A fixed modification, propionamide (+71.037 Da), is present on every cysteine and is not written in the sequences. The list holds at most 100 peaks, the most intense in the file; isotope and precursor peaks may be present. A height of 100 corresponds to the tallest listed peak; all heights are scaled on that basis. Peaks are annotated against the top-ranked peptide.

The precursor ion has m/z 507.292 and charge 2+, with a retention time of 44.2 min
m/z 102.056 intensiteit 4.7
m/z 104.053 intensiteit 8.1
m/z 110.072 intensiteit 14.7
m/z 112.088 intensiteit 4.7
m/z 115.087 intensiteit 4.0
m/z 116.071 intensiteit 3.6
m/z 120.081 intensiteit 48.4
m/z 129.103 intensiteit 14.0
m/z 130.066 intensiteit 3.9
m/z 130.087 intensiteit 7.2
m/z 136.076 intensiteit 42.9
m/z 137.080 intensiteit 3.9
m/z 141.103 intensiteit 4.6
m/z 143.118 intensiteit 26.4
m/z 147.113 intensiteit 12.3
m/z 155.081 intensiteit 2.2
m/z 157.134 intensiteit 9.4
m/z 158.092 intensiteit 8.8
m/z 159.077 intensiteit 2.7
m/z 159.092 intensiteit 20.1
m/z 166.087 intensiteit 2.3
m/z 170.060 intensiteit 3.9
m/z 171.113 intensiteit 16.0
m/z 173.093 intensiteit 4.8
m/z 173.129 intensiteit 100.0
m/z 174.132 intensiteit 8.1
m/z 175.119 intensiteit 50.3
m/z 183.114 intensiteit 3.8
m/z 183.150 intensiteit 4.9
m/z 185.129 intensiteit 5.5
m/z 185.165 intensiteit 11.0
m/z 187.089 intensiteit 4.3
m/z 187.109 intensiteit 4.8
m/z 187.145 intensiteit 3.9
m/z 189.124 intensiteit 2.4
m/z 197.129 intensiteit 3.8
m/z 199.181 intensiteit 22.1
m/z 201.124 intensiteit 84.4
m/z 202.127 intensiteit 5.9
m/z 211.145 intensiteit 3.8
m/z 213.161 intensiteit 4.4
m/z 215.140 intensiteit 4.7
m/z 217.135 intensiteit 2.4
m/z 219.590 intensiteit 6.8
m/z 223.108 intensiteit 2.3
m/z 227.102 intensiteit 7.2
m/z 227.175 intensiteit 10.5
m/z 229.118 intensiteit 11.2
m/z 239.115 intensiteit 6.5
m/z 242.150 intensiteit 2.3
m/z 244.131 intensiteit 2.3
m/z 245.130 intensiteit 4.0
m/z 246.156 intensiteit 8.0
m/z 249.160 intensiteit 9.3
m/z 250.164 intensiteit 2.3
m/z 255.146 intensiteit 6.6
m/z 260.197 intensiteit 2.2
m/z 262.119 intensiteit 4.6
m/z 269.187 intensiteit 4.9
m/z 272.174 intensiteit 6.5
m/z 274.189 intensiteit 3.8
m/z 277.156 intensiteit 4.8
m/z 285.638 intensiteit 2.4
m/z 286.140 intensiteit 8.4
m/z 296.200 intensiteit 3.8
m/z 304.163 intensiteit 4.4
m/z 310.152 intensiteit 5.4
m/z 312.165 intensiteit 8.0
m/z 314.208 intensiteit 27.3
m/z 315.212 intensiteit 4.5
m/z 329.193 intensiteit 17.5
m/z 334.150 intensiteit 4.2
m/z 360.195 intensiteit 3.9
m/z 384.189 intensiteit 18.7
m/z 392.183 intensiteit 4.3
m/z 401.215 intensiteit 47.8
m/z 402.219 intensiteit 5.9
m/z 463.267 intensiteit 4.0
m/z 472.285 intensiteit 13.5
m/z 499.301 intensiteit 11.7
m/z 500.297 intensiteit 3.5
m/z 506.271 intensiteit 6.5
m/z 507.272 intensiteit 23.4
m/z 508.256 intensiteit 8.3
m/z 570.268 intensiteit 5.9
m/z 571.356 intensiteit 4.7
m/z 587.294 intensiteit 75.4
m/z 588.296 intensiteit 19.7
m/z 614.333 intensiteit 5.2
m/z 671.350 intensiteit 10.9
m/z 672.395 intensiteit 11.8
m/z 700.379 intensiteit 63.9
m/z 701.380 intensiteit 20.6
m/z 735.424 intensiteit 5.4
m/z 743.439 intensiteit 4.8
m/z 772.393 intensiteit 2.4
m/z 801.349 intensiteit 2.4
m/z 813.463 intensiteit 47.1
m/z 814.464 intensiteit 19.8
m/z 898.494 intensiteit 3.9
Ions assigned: 102.056 is immonium E, 112.088 is immonium R-NH3, 158.092 is y1-NH3, 159.092 is immonium W, 173.129 is a2, 174.132 is a2 isotope, 175.119 is y1, 183.114 is b2-H2O, 199.181 is int LL-CO, 201.124 is b2, 202.127 is b2 isotope, 227.102 is int PE, 227.175 is int LL, 285.638 is y4-NH3++, 296.200 is b3-H2O, 304.163 is y2, 314.208 is b3, 315.212 is b3 isotope, 384.189 is y3-NH3, 401.215 is y3, 402.219 is y3 isotope, 570.268 is y4-NH3, 587.294 is y4, 588.296 is y4 isotope, 700.379 is y5, 701.380 is y5 isotope, 813.463 is y6, 814.464 is y6 isotope
Best match: SLLLWPER
Estimated probability: 99%
Modified residues: none
Explained intensity: 56%
Cleavages seen: 6 of 7
Neutral mass: 1012.569 Da

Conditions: Protease for the digest: trypsin. Instrument: Q Exactive.